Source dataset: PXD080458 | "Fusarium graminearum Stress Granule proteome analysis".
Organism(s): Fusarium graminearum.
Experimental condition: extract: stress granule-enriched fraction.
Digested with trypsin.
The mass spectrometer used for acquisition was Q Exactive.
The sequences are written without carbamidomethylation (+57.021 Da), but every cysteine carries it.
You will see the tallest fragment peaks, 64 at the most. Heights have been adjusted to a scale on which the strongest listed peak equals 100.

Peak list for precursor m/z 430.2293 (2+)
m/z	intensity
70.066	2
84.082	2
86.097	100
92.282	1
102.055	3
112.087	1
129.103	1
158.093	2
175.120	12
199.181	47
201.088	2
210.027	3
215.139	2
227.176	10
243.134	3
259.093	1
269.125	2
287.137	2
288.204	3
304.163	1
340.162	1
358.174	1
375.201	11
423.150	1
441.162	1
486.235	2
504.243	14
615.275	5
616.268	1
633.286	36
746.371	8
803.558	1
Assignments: 86.10 L/I immonium, 102.06 E immonium, 112.09 R-NH3 immonium, 158.09 y1-NH3, 175.12 y1, 199.18 a2, 201.09 internal EA, 215.14 internal LE-CO, 227.18 b2, 243.13 internal LE, 259.09 internal EE, 287.14 y2-NH3, 304.16 y2, 358.17 y3-NH3, 375.20 y3, 486.24 y4-H2O, 504.24 y4, 615.28 y5-H2O, 633.29 y5, 746.37 y6
Putative peptide: LLEEAER
ID confidence: moderate, 70%
Lower-ranked matches: ILEEAER (very low, 30%)
The I/L forms fit the peaks equally well.
Precursor neutral mass: 858.444 Da